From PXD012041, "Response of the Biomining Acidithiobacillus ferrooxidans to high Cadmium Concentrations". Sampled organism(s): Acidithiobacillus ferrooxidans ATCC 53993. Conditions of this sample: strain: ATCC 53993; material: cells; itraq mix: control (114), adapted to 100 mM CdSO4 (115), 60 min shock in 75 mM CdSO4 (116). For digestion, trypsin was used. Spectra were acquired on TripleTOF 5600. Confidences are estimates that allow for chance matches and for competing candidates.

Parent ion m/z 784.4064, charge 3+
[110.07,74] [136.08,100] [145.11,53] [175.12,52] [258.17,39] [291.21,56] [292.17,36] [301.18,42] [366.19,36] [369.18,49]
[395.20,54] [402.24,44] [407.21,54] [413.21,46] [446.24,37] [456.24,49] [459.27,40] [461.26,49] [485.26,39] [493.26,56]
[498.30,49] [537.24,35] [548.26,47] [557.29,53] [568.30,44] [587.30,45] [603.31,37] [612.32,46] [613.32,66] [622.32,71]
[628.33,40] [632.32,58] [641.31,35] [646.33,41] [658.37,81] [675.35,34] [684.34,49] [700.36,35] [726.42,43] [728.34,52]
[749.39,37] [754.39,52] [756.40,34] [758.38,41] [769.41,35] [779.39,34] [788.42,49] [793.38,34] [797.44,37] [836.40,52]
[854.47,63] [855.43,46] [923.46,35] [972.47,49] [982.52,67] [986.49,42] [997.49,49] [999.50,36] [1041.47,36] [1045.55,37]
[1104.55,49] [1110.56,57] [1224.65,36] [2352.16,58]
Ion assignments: 175.12 = y1 | 292.17 = b1 | 493.26 = b3 | 854.47 = b6 | 982.52 = b7 | 1110.56 = b8 | 498.30 = y4-NH3 | 726.42 = y6-NH3 | 1224.65 = y11-NH3 | 622.32 = b4-H2O
Likeliest peptide: (itraq4)-FNSFITQQLEQGAIDALRR - 90%
Mods: an iTRAQ 4-plex tag on the N-terminus
Precursor error: -23.0 ppm
Bond coverage: 6 of 18
Protein: 6,7-dimethyl-8-ribityllumazine synthase (ribH, B5ELV8)
Taxon: Acidithiobacillus ferrooxidans
Residues whose order the peaks leave open: N2-S3, F4-T6, L9-R18